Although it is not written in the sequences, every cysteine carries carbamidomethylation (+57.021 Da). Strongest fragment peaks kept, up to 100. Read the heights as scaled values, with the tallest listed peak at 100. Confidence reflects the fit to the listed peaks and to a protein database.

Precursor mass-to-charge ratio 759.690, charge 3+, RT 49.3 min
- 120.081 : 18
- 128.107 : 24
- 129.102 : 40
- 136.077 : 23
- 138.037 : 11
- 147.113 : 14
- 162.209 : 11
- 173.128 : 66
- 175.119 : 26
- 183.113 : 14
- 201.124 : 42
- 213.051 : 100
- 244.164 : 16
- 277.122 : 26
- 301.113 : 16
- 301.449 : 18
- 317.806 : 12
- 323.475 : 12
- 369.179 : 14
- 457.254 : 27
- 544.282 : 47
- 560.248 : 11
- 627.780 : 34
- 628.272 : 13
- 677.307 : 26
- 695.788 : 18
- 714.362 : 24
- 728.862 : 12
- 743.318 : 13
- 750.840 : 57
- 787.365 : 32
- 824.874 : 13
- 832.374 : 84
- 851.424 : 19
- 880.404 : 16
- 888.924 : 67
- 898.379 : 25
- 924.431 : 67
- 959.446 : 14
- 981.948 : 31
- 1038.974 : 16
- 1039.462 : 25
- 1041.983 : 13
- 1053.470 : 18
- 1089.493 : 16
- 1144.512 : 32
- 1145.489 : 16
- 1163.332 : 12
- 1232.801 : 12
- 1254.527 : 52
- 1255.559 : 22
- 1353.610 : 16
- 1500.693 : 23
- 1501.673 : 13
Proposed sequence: VTNN[Deamidated]ALYFVSNEHNESPGQR
Probability: 90%
Alternatives: VTN[Deamidated]NALYFVSNEHNESPGQR 5%
Same sequence; the site is what is uncertain.
Mods: deamidation on N4; Calculated mass: 2276.0458 Da; Bond coverage: 15 of 19
Ion assignments, assuming the first: y1 (175.119), y4 (457.254), y5 (544.282), y7 (787.365), y9 (1053.470), y11 (1254.527), y11²⁺ (627.780), y12²⁺ (677.307), y13 (1500.693), y13²⁺ (750.840), y14²⁺ (832.374), y15²⁺ (888.924), y17²⁺ (981.948), y18²⁺ (1038.974), y19²⁺ (1089.493), b2 (201.124), b8 (924.431), b12 (1353.610), b17²⁺ (959.446), y15-NH3²⁺ (880.404), b2-H2O (183.113), a2 (173.128), internal-NN[Deamidated]A (301.113), immonium F (120.081), immonium Y (136.077)

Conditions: The sample analysed here came from Danio rerio. Sample details: material: gastrointestinal tract. Protease used: trypsin. Note that the data were acquired on Q Exactive HF with HCD fragmentation.